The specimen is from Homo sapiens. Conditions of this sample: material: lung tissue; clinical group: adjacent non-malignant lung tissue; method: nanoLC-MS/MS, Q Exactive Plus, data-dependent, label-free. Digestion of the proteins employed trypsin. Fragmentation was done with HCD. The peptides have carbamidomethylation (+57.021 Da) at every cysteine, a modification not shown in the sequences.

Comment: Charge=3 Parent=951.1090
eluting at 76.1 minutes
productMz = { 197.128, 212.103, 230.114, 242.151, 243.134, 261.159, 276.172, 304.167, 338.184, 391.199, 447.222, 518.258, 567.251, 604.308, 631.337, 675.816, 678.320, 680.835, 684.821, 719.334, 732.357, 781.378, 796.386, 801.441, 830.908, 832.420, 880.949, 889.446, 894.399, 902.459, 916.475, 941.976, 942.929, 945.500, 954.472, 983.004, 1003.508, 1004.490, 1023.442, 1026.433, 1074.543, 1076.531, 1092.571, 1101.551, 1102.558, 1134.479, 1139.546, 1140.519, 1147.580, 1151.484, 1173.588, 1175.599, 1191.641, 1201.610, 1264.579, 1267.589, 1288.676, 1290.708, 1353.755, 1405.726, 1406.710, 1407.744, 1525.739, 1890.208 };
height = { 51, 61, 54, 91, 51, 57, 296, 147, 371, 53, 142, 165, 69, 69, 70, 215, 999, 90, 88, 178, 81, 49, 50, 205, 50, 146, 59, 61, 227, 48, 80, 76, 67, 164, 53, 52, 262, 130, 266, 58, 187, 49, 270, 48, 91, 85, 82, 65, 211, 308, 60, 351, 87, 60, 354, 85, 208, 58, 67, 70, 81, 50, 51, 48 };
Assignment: (carb)-FVSSSSSGAYGGGYGGVLTASDGLLAGNEK - high, 90%
Modified residues: carbamylation on the N-terminus; Molecular formula: C122H187N33O46; Bond coverage: 9 of 29; From protein: Keratin, type I cytoskeletal 19 (KRT19, P08727); Location: 52-81; Neutral mass: 2850.305 Da
Annotation:
m/z 242.151: int LAG
m/z 447.222: y(4)
m/z 518.258: y(5)
m/z 631.337: y(6)
m/z 801.441: y(8)
m/z 880.949: y(19)-H2O^2
m/z 916.475: y(9)
m/z 1003.508: y(10)
m/z 1074.543: y(11)
m/z 1175.599: y(12)
m/z 1288.676: y(13)